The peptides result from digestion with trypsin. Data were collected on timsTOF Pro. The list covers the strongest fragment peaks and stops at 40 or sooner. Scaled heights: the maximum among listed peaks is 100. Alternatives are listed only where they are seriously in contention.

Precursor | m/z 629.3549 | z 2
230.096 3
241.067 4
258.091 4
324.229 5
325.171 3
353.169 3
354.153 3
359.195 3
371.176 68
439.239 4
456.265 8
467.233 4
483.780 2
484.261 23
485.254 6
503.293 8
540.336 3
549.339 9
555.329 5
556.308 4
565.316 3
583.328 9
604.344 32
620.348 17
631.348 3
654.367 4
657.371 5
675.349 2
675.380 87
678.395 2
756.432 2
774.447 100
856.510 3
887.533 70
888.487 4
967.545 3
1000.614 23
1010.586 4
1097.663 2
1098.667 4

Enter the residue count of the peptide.
Residues: 12.

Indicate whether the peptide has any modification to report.
Yes, as follows: carbamidomethylation on C1.

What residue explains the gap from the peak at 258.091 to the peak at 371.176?
The gap amounts to 113.085; the matching residue is leucine or isoleucine (L/I) at residue mass 113.084.

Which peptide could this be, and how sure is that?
{"C[+57.0215]PILVATSVAAR": "firm"}

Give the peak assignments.
230.096 a2; 258.091 b2; 324.229 int(PIL); 353.169 b3-H2O; 359.195 int(VATS); 371.176 b3; 456.265 a4; 484.261 b4; 503.293 y5; 540.336 y11-H2O 2+; 549.339 y11 2+; 565.316 b5-H2O; 583.328 b5; 604.344 y6; 620.348 parent-H2O 2+; 654.367 b6; 657.371 y7-H2O; 675.380 y7; 756.432 y8-H2O; 774.447 y8; 887.533 y9; 1000.614 y10; 1097.663 y11